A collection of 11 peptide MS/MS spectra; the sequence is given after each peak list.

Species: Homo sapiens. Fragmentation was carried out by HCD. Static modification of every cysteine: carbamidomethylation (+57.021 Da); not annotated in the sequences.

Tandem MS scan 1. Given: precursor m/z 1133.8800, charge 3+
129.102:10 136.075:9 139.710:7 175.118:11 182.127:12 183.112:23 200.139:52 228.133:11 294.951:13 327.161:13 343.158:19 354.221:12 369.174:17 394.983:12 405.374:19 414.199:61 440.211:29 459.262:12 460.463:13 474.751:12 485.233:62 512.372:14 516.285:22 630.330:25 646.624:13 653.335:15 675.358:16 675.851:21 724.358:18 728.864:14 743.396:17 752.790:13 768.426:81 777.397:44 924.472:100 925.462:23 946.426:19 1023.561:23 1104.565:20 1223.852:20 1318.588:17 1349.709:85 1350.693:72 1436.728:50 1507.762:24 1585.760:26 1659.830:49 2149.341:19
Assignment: AEAAAAPAAASGPNQMSFTFASPTQVFFNGANVR at M+1 (good, 90%)
Peak annotations: y1 = 175.12, QV-CO internal = 200.14, QV internal = 228.13, b4 = 343.16, b5 = 414.20, y4 = 459.26, b6 = 485.23, y5 = 516.29, y6 = 630.33, b8 = 653.34, y12 2+ = 675.36, b9 = 724.36, y7 = 777.40, y8 = 924.47, y12 = 1349.71, y13 = 1436.73, y14 = 1507.76

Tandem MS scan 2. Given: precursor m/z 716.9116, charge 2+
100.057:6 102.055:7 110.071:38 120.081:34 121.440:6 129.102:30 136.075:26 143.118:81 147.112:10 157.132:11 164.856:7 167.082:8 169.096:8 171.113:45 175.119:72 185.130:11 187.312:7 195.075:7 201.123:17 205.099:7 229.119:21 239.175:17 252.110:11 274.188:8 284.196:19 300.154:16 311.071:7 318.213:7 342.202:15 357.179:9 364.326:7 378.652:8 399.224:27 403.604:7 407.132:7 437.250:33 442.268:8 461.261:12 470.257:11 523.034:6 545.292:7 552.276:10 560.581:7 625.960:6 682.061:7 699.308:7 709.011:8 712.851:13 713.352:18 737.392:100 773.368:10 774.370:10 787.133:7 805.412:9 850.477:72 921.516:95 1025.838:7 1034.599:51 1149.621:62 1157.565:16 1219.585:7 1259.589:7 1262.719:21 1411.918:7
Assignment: GLLDLALGKDYVR (firm, 99%)
Peak annotations: Y immonium = 136.08, a2 = 143.12, LA-CO internal = 157.13, b2 = 171.11, y1 = 175.12, LA internal = 185.13, LD-CO internal = 201.12, LD internal = 229.12, y2 = 274.19, b3 = 284.20, DLA internal = 300.15, LLD internal = 342.20, b4 = 399.22, y3 = 437.25, y8 2+ = 461.26, y4 = 552.28, y6 = 737.39, y7 = 850.48, y8 = 921.52, y9 = 1034.60, y10 = 1149.62, y11 = 1262.72

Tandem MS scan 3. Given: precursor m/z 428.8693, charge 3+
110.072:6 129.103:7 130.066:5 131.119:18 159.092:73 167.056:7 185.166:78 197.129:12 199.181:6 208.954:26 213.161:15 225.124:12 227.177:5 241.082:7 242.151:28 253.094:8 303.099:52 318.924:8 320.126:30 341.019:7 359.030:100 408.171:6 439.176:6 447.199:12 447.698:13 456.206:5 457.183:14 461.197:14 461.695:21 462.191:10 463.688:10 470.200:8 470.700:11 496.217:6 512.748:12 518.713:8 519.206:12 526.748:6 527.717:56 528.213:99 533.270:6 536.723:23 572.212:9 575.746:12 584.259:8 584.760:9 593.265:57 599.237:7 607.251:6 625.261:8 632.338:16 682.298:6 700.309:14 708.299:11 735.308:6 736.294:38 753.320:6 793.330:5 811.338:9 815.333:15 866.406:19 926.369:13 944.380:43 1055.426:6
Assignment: VLQEDKDHWD (firm, 99%)
Peak annotations: H immonium = 110.07, W immonium = 159.09, a2 = 185.17, b2 = 213.16, LQ internal = 242.15, DH internal = 253.09, y2 = 320.13, y6 2+ = 408.17, y3-H2O = 439.18, y3 = 457.18, y7-H2O 2+ = 463.69, DKDH internal = 496.22, y8-H2O 2+ = 527.72, y8-NH3 2+ = 528.21, y8 2+ = 536.72, y4 = 572.21, y9-H2O 2+ = 584.26, y9-H2O 2+ M+1 = 584.76, y9 2+ = 593.27, y5-H2O = 682.30, y5 = 700.31, y6 = 815.33, y7-H2O = 926.37, y7 = 944.38

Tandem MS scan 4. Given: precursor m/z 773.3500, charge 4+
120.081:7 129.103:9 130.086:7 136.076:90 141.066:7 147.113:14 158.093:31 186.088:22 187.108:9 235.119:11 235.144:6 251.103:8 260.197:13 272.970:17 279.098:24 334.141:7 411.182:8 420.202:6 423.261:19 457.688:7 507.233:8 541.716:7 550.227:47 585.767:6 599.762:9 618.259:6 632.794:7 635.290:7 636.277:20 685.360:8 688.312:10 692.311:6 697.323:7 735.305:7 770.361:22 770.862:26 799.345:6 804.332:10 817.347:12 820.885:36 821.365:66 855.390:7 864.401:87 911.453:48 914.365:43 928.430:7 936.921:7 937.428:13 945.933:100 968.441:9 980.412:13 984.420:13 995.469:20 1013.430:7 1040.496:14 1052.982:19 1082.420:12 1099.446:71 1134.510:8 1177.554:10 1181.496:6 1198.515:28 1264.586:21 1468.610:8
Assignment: (+42.01)-QSHSRGEYNVYSTFQSHEPEFDYLK (firm, 99%)
Peak annotations: F immonium = 120.08, y1-H2O = 129.10, y1-NH3 = 130.09, Y immonium = 136.08, y1 = 147.11, YS internal = 251.10, y2 = 260.20, DY internal = 279.10, y3 = 423.26, y10 2+ = 632.79, y5 = 685.36, y11-NH3 2+ = 688.31, y12 2+ = 770.36, y12 2+ M+1 = 770.86, y13 2+ = 820.89, y14-H2O 2+ = 855.39, y14 2+ = 864.40, y7 = 911.45, y15-H2O 2+ = 936.92, y15-NH3 2+ = 937.43, y15 2+ = 945.93, y16 2+ = 995.47, y8 = 1040.50, y9 = 1177.55, y10 = 1264.59

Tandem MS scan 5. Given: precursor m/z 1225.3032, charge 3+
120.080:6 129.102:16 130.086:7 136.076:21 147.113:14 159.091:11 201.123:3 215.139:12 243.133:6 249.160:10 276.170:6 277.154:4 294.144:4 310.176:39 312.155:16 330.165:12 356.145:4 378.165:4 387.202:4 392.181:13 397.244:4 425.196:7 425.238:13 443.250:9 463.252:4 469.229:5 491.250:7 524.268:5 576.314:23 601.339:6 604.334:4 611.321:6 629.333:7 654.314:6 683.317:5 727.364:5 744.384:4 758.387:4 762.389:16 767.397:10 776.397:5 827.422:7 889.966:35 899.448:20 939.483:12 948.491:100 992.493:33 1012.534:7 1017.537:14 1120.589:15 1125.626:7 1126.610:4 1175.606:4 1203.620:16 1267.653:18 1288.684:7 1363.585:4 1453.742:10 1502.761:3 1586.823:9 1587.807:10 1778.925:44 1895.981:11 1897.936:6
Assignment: VGRNIIHGSDSVKSAEKEISLWFKPEELVDYK (good, 90%)
Peak annotations: F immonium = 120.08, a2 = 129.10, y1-NH3 = 130.09, Y immonium = 136.08, y1 = 147.11, W immonium = 159.09, IS internal = 201.12, EI-CO internal = 215.14, EI internal = 243.13, FK internal = 276.17, y2 = 310.18, EIS-H2O internal = 312.16, EIS internal = 330.17, PEE internal = 356.15, VDY internal = 378.17, SLW internal = 387.20, y3 = 425.20, EISL internal = 443.25, PEEL internal = 469.23, LVDY internal = 491.25, y4 = 524.27, y11 2+ = 727.36, y13 2+ = 827.42, b17 2+ = 889.97, y15-H2O 2+ = 939.48, y15 2+ = 948.49, y8 = 992.49, y16 2+ = 1012.53, y9 = 1120.59, y10 = 1267.65, y11 = 1453.74, y26-NH3 2+ = 1502.76, b17 = 1778.93, y15 = 1895.98

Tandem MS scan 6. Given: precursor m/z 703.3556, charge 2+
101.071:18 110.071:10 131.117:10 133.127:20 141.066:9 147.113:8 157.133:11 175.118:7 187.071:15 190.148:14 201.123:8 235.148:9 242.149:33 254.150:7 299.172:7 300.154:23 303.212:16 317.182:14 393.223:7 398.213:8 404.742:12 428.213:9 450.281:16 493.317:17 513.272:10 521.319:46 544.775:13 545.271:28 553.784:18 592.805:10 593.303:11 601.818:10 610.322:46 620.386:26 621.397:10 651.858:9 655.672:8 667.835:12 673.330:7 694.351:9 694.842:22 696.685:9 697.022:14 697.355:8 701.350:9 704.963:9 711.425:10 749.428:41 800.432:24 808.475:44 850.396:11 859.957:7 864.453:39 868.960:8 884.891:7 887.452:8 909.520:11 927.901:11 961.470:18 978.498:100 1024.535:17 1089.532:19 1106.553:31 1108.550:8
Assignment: ADLQNDEVAFRK (firm, 99%)
Peak annotations: Q immonium = 101.07, y1 = 147.11, b2 = 187.07, LQ internal = 242.15, b3 = 300.15, y2 = 303.21, b4 = 428.21, y3 = 450.28, y4 = 521.32, y9-H2O 2+ = 544.78, y9-NH3 2+ = 545.27, y9 2+ = 553.78, y10 2+ = 610.32, y5 = 620.39, y11 2+ = 667.84, p-H2O 2+ = 694.35, p-NH3 2+ = 694.84, y6 = 749.43, y7 = 864.45, y8-NH3 = 961.47, y8 = 978.50, y9-NH3 = 1089.53, y9 = 1106.55

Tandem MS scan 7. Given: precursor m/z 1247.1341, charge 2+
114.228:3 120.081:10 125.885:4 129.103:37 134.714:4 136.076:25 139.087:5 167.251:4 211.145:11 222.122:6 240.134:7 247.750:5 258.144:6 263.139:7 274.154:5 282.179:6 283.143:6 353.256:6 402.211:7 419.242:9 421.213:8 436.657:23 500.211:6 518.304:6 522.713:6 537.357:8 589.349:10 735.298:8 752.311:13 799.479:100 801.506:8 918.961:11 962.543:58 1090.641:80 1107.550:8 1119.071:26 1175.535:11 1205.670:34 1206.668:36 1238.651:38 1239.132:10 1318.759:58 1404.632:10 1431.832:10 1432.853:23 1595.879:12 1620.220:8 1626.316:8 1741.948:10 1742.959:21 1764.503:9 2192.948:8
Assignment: EKYDTDFYILDKYPLAVRPF (firm, 99%)
Peak annotations: F immonium = 120.08, Y immonium = 136.08, PL internal = 211.15, b2-H2O = 240.13, b2 = 258.14, y2 = 263.14, PLA internal = 282.18, y3-NH3 = 402.21, y3 = 419.24, b3 = 421.21, y4 = 518.30, y5 = 589.35, b6-NH3 = 735.30, b6 = 752.31, y7 = 799.48, y8 = 962.54, y9 = 1090.64, b18-NH3 2+ = 1107.55, b9 = 1175.54, y10 = 1205.67, y10 M+1 = 1206.67, y11 = 1318.76, y12 = 1431.83, y14 = 1741.95, y14 M+1 = 1742.96

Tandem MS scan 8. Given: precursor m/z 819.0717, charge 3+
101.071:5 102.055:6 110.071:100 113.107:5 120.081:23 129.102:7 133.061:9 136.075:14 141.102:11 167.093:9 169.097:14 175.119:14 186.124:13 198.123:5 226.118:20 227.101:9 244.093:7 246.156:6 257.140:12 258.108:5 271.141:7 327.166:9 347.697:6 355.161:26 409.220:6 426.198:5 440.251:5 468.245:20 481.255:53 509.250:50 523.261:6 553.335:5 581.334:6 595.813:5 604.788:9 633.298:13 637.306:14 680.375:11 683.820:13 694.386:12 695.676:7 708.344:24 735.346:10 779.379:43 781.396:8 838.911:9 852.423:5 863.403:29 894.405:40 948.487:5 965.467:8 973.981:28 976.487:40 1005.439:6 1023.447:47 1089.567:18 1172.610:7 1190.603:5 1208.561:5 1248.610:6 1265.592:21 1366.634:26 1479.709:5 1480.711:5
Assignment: (-17.03)-QLFHPEQLITGKEDAANNYARG (good, 90%)
Peak annotations: Q immonium = 101.07, E immonium = 102.06, H immonium = 110.07, F immonium = 120.08, Y immonium = 136.08, GK internal = 186.12, PE internal = 227.10, EQ internal = 258.11, b3-NH3 = 355.16, PEQL internal = 468.25, a4 = 481.26, b4 = 509.25, b10 2+ = 595.81, y11 2+ = 604.79, y12 2+ = 633.30, y13 2+ = 683.82, b6 = 735.35, y16-NH3 2+ = 852.42, b7 = 863.40, a8 = 948.49, y18-NH3 2+ = 965.47, y18 2+ = 973.98, b8 = 976.49, b9 = 1089.57, y11 = 1208.56, y12 = 1265.59, y13 = 1366.63, y14 = 1479.71, y14 M+1 = 1480.71

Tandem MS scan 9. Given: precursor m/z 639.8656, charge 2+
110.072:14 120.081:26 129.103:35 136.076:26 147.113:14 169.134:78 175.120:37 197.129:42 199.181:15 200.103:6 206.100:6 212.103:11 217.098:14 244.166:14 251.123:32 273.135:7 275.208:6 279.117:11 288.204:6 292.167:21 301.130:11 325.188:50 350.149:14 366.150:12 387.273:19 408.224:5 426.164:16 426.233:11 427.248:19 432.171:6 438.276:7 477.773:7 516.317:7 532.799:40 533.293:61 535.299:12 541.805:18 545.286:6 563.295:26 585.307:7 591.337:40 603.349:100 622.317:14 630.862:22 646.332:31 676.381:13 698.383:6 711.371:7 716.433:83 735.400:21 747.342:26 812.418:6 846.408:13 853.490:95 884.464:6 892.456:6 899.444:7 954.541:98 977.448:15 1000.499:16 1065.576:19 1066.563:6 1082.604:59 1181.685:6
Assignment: PVQTHISEVIR (firm, 99%)
Peak annotations: H immonium = 110.07, a2 = 169.13, y1 = 175.12, b2 = 197.13, y2 = 288.20, b3 = 325.19, y3 = 387.27, b4-H2O = 408.22, b4 = 426.23, y7 2+ = 427.25, y8 2+ = 477.77, y4 = 516.32, y9-H2O 2+ = 532.80, y9-NH3 2+ = 533.29, a5 = 535.30, y9 2+ = 541.81, b5-H2O = 545.29, b5 = 563.30, y10 2+ = 591.34, y5 = 603.35, p-H2O 2+ = 630.86, b6 = 676.38, y6 = 716.43, y7 = 853.49, b8 = 892.46, y8 = 954.54, y9-NH3 = 1065.58, y9 = 1082.60

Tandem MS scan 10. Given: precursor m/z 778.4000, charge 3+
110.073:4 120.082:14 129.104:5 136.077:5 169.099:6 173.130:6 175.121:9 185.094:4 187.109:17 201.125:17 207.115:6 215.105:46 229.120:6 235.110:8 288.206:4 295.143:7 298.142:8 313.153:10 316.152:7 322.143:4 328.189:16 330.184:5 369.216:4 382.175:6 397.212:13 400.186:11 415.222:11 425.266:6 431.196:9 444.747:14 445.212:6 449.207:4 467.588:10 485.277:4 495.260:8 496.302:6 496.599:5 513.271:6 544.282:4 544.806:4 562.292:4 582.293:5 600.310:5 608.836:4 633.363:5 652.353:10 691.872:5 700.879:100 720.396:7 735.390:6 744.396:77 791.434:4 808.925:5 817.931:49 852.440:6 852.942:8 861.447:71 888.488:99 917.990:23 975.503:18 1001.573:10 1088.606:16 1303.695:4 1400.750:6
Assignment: (+42.01)-NKVDLSFSPSQSLPASHAHLR (good, 90%)
Peak annotations: H immonium = 110.07, F immonium = 120.08, PA internal = 169.10, LS-CO internal = 173.13, y1 = 175.12, SP internal = 185.09, VD-CO internal = 187.11, LS internal = 201.13, SF-CO internal = 207.12, VD internal = 215.11, DL internal = 229.12, SF internal = 235.11, y2 = 288.21, PSQ-H2O internal = 295.14, DLS-H2O internal = 298.14, PSQ internal = 313.15, DLS internal = 316.15, SFS internal = 322.14, VDL internal = 328.19, SLPA internal = 369.22, SPSQ internal = 400.19, VDLS internal = 415.22, y3 = 425.27, y8 2+ = 444.75, y4 = 496.30, PSQSL internal = 513.27, y10 2+ = 544.81, y11 2+ = 608.84, y5 = 633.36, y12 2+ = 652.35, y13-H2O 2+ = 691.87, y13 2+ = 700.88, y6 = 720.40, y14-H2O 2+ = 735.39, y14 2+ = 744.40, y7 = 791.43, y15-H2O 2+ = 808.93, y15 2+ = 817.93, y16-H2O 2+ = 852.44, y16-NH3 2+ = 852.94, y16 2+ = 861.45, y8 = 888.49, y17 2+ = 917.99, y18 2+ = 975.50, y9 = 1001.57, y10 = 1088.61, y12 = 1303.70, y13 = 1400.75

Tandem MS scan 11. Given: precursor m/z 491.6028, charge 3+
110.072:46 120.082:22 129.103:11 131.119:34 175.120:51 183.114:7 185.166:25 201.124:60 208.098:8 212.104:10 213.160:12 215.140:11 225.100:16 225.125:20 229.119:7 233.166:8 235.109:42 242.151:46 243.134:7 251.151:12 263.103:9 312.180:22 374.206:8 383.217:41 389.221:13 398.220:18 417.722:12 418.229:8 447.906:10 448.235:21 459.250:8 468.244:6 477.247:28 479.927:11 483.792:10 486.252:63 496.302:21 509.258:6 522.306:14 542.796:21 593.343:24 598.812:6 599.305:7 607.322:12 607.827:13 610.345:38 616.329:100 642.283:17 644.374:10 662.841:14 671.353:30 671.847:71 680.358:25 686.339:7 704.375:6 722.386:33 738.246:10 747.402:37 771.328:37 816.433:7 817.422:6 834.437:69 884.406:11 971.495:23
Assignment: IQFLHSHNIAHR (firm, 99%)
Peak annotations: H immonium = 110.07, F immonium = 120.08, y1 = 175.12, HS internal = 225.10, b2-NH3 = 225.13, b2 = 242.15, LH internal = 251.15, y2 = 312.18, y6 2+ = 374.21, y3 = 383.22, b3 = 389.22, FLH internal = 398.22, y7 2+ = 417.72, y8-H2O 2+ = 477.25, y8 2+ = 486.25, y4 = 496.30, y9 2+ = 542.80, y10-H2O 2+ = 607.32, y10-H2O 2+ M+1 = 607.83, y5 = 610.35, y10 2+ = 616.33, y11-H2O 2+ = 671.35, y11-NH3 2+ = 671.85, y11 2+ = 680.36, y6 = 747.40, y7-H2O = 816.43, y7 = 834.44, y8 = 971.50